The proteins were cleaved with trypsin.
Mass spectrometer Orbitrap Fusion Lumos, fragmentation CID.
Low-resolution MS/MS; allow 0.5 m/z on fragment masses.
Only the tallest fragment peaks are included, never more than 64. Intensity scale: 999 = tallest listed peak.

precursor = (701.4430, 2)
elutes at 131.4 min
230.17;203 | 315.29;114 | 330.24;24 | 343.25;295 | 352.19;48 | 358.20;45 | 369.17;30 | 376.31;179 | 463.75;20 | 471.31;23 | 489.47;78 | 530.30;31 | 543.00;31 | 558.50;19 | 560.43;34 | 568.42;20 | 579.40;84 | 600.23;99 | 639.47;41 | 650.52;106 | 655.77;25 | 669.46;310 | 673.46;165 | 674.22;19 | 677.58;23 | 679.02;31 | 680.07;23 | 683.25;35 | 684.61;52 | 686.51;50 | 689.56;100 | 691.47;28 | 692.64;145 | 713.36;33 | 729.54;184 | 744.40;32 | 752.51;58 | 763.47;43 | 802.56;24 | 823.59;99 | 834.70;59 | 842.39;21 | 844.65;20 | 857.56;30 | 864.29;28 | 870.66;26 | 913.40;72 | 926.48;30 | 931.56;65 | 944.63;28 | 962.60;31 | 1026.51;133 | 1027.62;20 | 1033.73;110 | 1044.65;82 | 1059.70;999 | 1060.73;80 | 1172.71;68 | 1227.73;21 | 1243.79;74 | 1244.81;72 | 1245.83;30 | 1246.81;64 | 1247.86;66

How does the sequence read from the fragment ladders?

For the precursor at m/z 701.4430 in charge state 2+, the neutral mass is 1400.871 Da.

In the y series, reading runs from the C-terminus and begins at water plus a proton (19.018):
y ion 369.17: +350.15 = a stretch of undetermined residues
y ion 579.40: +210.23 = a gap that may be L/I + P (this step gives no order)
y ion 650.52: +71.12 = A
y ion 763.47: +112.95 = L/I
y ion 834.70: +71.23 = A
y ion 962.60: +127.90 = Q
y ion 1059.70: +97.10 = P
Between the last y ion and the whole peptide (MH+): 342.18 = L/I with the terminal +229.16

The b ladder begins at 1.007 (a proton) and is read from the N-terminus:
b1 343.25: +342.24 = L/I with the terminal +229.16
b3 568.42: +225.17 = a gap that may be P + Q (this step gives no order)
b4 639.47: +71.05 = A
b5 752.51: +113.04 = L/I
b6 823.59: +71.08 = A
b8 1033.73: +210.14 = a gap that may be L/I + P (this step gives no order)
b10 1227.73: +194.00 = a gap that may be G + H, or P + P (this step gives no order)
Last b ion to whole peptide (MH+, less water): 156.14 = R

Result: (tmt)-LPQALA[210.14 Da][194.00 Da]R, incomplete where a mass is shown. I and L are not distinguished.

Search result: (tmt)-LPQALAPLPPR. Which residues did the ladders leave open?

The gap of 210.14 is PL, calculated 210.137.
The gap of 194.00 is PP, calculated 194.106.
Whole peptide: calculated 1400.871 Da, measured 1400.871.

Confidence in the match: high
Peak assignments: 369.17 y3 +PPR | 579.40 y5 +PL | 650.52 y6 +A | 763.47 y7 +L | 834.70 y8 +A | 962.60 y9 +Q | 1059.70 y10 +P | 343.25 b1 +(tmt)-L | 568.42 b3 +PQ | 639.47 b4 +A | 752.51 b5 +L | 823.59 b6 +A | 1033.73 b8 +PL | 1227.73 b10 +PP | 352.19 y3-NH3 | 944.63 y9-H2O | 315.29 a1 | 692.64 p-H2O++ | 1060.73 y10 13C